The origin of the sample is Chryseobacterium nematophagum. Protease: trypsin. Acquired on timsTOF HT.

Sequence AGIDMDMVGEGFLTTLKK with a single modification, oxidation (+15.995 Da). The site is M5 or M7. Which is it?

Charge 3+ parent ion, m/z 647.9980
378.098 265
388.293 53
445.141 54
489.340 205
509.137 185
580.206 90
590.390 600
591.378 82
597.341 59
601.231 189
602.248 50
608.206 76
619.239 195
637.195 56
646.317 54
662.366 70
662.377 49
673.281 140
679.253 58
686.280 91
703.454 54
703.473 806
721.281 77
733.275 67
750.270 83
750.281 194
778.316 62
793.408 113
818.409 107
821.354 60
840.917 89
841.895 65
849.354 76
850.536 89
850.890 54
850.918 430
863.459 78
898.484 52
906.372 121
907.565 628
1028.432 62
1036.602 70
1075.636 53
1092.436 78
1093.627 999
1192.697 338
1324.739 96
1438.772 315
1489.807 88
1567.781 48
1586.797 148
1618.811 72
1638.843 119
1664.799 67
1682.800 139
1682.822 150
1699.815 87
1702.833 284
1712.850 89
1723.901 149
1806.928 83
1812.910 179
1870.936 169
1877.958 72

Modification at M5 explains b6 at 619.239, y12++ at 662.366 and y13 at 1438.772; modification at M7 does not. Assigned site M5: AGIDM[+15.9949]DMVGEGFLTTLKK.

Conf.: 99%
Peak labels: internal-DM[+15.9949]D 378.10; y3 388.29; y4 489.34; internal-DM[+15.9949]DM 509.14; y5 590.39; b6-H2O 601.23; b6 619.24; y12++ 662.37; b7-CH4SO 686.28; y6 703.47; b7 750.28; y14++ 793.41; a8 821.35; b8 849.35; y7 850.54; y15++ 850.92; b9 906.37; y8 907.57; b11-CH4SO 1028.43; y9 1036.60; b11 1092.44; y10 1093.63; y11 1192.70; y13 1438.77; y14-H2O 1567.78; y15-H2O 1682.82; y17-CH4SO 1806.93; y17 1870.94